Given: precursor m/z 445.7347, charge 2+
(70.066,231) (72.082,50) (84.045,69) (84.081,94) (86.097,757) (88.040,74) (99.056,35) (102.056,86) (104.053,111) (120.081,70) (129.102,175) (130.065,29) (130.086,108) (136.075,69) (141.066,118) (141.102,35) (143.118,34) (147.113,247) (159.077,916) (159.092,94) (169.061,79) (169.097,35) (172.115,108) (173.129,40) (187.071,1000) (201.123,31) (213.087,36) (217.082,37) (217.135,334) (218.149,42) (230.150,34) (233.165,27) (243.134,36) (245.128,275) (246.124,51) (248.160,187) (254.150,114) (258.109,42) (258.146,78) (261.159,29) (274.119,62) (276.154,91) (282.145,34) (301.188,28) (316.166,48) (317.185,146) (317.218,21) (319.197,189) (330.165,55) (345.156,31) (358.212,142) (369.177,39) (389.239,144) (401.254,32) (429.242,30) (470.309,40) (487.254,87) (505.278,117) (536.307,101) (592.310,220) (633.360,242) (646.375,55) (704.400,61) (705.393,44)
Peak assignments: 70.07 immonium P | 84.05 immonium E-H2O | 84.08 immonium K-NH3 | 86.10 immonium L/I | 88.04 a1 | 102.06 immonium E | 120.08 immonium F | 129.10 y1-H2O | 130.09 y1-NH3 | 141.10 internal-AP-CO | 147.11 y1 | 159.08 a2 | 169.06 b2-H2O | 169.10 internal-AP | 187.07 b2 | 217.14 internal-PF-CO | 233.17 internal-FL-CO | 243.13 internal-LE | 245.13 internal-PF | 258.11 b3 | 258.15 y2-H2O | 261.16 internal-FL | 276.15 y2 | 316.17 internal-APF | 317.19 y5++ | 358.21 internal-PFL | 389.24 y3 | 487.25 internal-PFLE | 536.31 y4 | 633.36 y5 | 704.40 y6
Best candidate: DAAPFLEK
Probability: 0.99
Other contenders: none
Modifications: none | Precursor error: +0.4 ppm | Share of listed intensity explained: 73% | Cleavages seen: 6 of 7 | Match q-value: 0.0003 | From protein: Aminomethyltransferase (LOC100809241, I1MR41) | Protein positions: 95-102 | Precursor neutral mass: 889.455 Da | Residues whose order the peaks leave open: D1-A2
Likely interfering peptide: EGISWATK, charge 2, m/z 446.23; its peaks: 248.16 y2 | 319.20 y3 | 505.28 y4 | 592.31 y5 | 705.39 y6

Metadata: Sample species: Glycine max. Digest: trypsin. For these measurements the instrument was Q Exactive HF.